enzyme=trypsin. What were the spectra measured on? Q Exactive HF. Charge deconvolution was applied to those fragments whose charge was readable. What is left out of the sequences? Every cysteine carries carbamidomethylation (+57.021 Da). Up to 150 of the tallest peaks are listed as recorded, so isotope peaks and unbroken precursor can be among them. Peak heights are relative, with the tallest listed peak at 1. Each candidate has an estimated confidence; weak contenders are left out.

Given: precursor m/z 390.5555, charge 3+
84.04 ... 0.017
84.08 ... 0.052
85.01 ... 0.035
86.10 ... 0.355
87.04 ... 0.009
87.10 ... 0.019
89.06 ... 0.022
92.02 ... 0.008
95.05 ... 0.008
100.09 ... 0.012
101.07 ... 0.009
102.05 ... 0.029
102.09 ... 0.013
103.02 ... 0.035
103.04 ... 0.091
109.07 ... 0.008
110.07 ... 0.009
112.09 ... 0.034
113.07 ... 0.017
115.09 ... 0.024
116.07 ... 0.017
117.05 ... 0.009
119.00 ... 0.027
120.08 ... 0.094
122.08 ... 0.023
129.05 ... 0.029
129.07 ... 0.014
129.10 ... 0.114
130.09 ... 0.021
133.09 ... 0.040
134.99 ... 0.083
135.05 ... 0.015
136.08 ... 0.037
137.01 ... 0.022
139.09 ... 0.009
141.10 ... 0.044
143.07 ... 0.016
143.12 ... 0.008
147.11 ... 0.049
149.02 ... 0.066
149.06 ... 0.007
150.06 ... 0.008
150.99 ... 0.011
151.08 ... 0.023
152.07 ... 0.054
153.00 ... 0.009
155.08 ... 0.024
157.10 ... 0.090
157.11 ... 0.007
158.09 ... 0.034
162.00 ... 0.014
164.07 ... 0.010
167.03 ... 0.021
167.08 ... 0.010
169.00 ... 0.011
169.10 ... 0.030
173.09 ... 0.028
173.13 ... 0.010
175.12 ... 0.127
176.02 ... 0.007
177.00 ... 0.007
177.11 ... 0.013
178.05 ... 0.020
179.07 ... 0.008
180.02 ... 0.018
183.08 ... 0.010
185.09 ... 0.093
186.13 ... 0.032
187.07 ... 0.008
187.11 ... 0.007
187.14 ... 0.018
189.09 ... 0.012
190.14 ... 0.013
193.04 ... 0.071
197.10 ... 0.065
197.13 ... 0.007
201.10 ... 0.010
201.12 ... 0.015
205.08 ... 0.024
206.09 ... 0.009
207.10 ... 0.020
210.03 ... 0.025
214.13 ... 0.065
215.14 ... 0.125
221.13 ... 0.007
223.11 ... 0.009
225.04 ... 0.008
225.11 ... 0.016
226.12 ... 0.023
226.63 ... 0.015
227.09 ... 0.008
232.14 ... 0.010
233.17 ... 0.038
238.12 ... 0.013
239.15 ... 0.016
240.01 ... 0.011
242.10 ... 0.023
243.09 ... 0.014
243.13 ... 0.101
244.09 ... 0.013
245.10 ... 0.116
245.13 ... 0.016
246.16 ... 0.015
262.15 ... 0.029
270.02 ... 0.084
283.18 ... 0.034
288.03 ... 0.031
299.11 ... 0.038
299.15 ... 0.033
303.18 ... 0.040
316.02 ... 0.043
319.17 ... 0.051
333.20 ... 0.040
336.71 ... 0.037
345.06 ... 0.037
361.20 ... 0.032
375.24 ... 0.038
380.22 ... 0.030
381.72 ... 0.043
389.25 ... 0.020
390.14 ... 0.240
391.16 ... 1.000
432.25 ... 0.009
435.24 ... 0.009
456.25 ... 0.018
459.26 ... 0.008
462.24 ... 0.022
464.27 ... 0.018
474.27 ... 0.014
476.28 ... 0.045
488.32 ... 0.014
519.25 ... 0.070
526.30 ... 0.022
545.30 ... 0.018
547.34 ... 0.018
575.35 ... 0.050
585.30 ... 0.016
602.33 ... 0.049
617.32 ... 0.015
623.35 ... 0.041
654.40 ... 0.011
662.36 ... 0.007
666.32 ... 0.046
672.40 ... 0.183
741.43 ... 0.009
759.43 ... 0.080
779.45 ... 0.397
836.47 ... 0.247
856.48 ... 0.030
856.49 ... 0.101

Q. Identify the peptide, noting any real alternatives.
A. IEAPSPSVNKK, probability 99%

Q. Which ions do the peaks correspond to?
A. y1 = 147.11, y4 = 488.32, y5 = 575.35, y6 = 672.40, y6²⁺ = 336.71, y7 = 759.43, y7²⁺ = 380.22, y8 = 856.49, y9²⁺ = 464.27, b2 = 243.13, y1-H2O = 129.10, y1-NH3 = 130.09, y6-H2O = 654.40, y7-H2O = 741.43, a2 = 215.14, int(PSVNK) = 526.30, imm. E-H2O = 84.04, imm. K-NH3 = 84.08, imm. L/I = 86.10, imm. E = 102.05, imm. L/I isotope = 87.10

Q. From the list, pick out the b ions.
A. b2.

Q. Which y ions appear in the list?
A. y1, y4, y5, y6, y7, y8 and y9.